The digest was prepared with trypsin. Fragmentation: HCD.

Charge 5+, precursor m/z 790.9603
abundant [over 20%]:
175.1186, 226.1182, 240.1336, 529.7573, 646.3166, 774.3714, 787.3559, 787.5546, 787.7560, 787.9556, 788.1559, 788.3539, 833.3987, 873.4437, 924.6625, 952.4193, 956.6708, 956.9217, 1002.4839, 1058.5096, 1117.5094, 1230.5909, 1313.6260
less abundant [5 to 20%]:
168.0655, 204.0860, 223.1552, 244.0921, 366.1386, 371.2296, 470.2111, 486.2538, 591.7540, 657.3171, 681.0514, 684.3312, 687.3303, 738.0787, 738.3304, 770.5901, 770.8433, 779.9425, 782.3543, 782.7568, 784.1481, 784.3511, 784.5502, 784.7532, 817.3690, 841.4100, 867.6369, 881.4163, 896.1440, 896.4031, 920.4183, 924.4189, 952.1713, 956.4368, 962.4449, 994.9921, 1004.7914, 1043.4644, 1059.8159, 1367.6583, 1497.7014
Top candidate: KELN(deam)SNHDGADETSEKEQQEAIEHIDEVQNEIDR
Probability: 0.80
Other contenders: KELNSN(deam)HDGADETSEKEQQEAIEHIDEVQNEIDR - 0.10
Measured neutral mass: 3949.765 Da
Assignments, taking the likeliest candidate:
175.12	y1
646.32	y5
774.37	y6
873.44	y7
1002.48	y8
1117.51	y9
1230.59	y10
1367.66	y11
684.33	y11++
1004.79	y26+++
371.23	b3
486.25	b4
687.33	b6
470.21	b8++
591.75	b11++
1059.82	b28+++
240.13	b2-H2O
787.36	precursor-H2O^5
787.55	precursor-NH3^5
244.09	internal-DGA
787.76	precursor-NH3^5 isotope
787.96	precursor-NH3^5 2nd isotope
788.16	precursor-NH3^5 3rd isotope